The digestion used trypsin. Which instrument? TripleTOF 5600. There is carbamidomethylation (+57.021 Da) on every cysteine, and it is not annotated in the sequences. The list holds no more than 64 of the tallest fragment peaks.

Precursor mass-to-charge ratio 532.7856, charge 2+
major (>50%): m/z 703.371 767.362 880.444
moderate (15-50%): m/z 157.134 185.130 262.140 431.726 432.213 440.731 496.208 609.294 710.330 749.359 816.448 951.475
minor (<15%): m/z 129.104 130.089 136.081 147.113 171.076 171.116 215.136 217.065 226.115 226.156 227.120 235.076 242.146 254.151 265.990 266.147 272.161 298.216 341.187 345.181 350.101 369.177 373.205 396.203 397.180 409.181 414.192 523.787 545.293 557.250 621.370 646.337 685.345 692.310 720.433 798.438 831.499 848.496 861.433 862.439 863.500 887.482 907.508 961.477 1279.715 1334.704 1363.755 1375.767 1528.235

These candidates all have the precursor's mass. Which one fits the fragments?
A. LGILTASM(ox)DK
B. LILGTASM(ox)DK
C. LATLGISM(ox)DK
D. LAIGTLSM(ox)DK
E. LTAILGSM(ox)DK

Result: D, LAIGTLSM(ox)DK. Matching b and y ions: 6 for A, 5 for B, 9 for C, 12 for D and 6 for E.

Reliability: almost certain, 99%
Fragment matches:
y1-H2O: 129.104
y1-NH3: 130.089
y1: 147.113
a2: 157.134
b2: 185.130
int SM(ox)-H2O: 217.065
int SM(ox): 235.076
int IGT-H2O: 254.151
y2: 262.140
int IGT: 272.161
b3: 298.216
int SM(ox)D: 350.101
y3: 409.181
y8-H2O^2+: 431.726
y8-NH3^2+: 432.213
y8^2+: 440.731
y4: 496.208
precursor-H2O^2+: 523.787
y5-CH4SO: 545.293
y5: 609.294
y6-CH4SO: 646.337
y6: 710.330
y7-H2O: 749.359
y7: 767.362
y8-CH4SO: 816.448
y8-H2O: 862.439
y8: 880.444
y9-CH4SO: 887.482
y9: 951.475